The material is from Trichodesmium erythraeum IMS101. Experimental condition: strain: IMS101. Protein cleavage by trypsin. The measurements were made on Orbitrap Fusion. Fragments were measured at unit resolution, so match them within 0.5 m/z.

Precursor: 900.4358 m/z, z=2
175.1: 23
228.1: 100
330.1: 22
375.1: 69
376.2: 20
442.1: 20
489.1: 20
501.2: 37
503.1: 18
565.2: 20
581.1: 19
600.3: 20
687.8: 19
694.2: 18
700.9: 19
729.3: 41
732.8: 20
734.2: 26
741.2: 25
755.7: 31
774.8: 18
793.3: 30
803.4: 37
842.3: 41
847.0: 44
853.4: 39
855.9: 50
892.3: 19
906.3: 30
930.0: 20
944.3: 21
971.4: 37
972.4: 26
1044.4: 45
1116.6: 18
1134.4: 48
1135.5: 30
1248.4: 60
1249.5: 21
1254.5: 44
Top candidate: INFLNYEIVENM[+15.9949]ER
How sure: confident
Competing matches: n/a
Chemical formula: C79H122N20O26S | Explained intensity: 26% | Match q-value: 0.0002 | Protein's organism: Trichodesmium erythraeum
Peak assignments: 175.1 = y(1); 565.2 = y(4); 694.2 = y(5); 793.3 = y(6); 906.3 = y(7); 600.3 = y(9)^2+; 228.1 = b(2); 375.1 = b(3); 376.2 = b(3) isotope